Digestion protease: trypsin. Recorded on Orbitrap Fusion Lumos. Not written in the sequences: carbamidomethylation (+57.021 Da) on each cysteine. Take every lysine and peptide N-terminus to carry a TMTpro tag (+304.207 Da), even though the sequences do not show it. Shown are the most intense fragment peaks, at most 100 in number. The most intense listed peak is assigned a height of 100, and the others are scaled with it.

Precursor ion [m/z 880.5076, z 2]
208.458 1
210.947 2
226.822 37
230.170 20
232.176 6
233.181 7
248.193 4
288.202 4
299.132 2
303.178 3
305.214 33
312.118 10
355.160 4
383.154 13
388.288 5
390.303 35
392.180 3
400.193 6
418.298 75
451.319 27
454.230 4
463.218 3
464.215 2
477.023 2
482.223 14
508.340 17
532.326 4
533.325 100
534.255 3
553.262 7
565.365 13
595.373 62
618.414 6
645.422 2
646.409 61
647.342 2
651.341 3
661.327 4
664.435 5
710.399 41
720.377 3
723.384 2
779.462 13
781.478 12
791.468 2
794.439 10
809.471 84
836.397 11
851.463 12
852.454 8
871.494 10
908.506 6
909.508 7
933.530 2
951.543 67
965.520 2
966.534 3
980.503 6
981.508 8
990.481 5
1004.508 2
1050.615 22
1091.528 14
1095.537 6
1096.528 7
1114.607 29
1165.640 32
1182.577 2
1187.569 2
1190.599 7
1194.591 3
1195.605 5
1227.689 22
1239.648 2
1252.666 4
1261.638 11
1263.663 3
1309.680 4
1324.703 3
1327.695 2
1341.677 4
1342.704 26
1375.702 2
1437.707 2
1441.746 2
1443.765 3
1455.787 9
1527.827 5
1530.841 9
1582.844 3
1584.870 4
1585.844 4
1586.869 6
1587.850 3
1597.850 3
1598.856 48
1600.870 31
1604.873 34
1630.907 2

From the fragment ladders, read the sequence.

The uncharged mass of the precursor at m/z 880.5076 (2+) is 1759.001 Da.

y ions in order from the C-terminus, measured from water plus a proton (19.018):
y1 451.319: +432.301 = K(+304.21)
y2 508.340: +57.021 = G
y3 595.373: +87.033 = S
y4 710.399: +115.026 = D
y 1114.607: +404.208 = a stretch that the mass alone does not identify
y 1227.689: +113.082 = L/I
y 1342.704: +115.015 = D
Difference between MH+ and the last y ion: 417.30 = L/I with the terminal +304.21

b ladder as read from the N-terminus, with a proton (1.007) as the base:
b1 418.298: +417.291 = L/I with the terminal +304.21
b2 533.325: +115.027 = D
b3 646.409: +113.084 = L/I
b4 809.471: +163.062 = Y
b6 951.543: +142.072 = maybe A + A
b7 1050.615: +99.072 = V
b8 1165.640: +115.025 = D
b9 1252.666: +87.026 = S
What remains between the final b ion and the whole peptide (MH+, less water)? 489.33 = a gap consistent with G + K(+304.21)

What the steps support is LDLY[gap 142.072]VDSGK; they leave the rest open. Mass does not tell L from I, so L stands for either.

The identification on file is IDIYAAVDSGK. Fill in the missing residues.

142.072 = AA (calculated 142.074)
The peptide's calculated mass is 1759.001 Da.

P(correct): 0.99
Annotation:
| m/z | ion |
|---|---|
| 533.33 | b2 |
| 809.47 | b4 |
| 418.30 | b1 |
| 951.54 | b6 |
| 595.37 | y3 |
| 646.41 | b3 |
| 710.40 | y4 |
| 390.30 | a1 |
| 305.21 | tag ion |
| 1165.64 | b8 |
| 1114.61 | y8 |
| 451.32 | y1 |
| 1342.70 | y10 |
| 1050.62 | b7 |
| 1227.69 | y9 |
| 508.34 | y2 |
| 781.48 | a4 |
| 871.49 | p-H2O++ |
| 618.41 | a3 |
| 1252.67 | b9 |
| 463.22 | internal-DIYA |
| 1324.70 | y10-H2O |
| 392.18 | internal-DIY |
| 933.53 | b6-H2O |
| 791.47 | b4-H2O |